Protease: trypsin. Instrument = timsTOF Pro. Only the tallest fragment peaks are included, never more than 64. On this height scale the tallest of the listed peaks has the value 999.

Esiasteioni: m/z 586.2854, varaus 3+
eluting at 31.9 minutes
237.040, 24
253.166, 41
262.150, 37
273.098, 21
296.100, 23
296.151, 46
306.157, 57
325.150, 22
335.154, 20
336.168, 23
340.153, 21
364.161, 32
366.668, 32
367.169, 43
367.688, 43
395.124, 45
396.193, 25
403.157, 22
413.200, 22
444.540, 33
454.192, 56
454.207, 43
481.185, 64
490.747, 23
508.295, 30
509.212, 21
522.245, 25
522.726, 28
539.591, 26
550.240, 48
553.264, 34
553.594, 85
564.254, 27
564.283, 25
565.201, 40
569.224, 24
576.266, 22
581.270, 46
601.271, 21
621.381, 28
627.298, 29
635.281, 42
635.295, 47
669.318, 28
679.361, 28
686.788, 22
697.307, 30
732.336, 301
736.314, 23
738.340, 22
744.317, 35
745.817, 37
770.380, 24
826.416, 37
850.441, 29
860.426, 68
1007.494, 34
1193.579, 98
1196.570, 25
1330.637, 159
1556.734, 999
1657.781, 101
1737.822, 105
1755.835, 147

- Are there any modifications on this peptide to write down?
  No, none.

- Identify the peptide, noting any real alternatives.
  VTPEHWFKPAEEMR (0.99)

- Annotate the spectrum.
  y2 = 306.157, y4 = 564.254, y5 = 635.281, y6 = 732.336, y6²⁺ = 366.668, y7 = 860.426, y8 = 1007.494, y9 = 1193.579, y10 = 1330.637, y12 = 1556.734, y13 = 1657.781, y13³⁺ = 553.264, b5 = 564.283, int(PEH) = 364.161, int(PEHW) = 550.240, int(PEHWF) = 697.307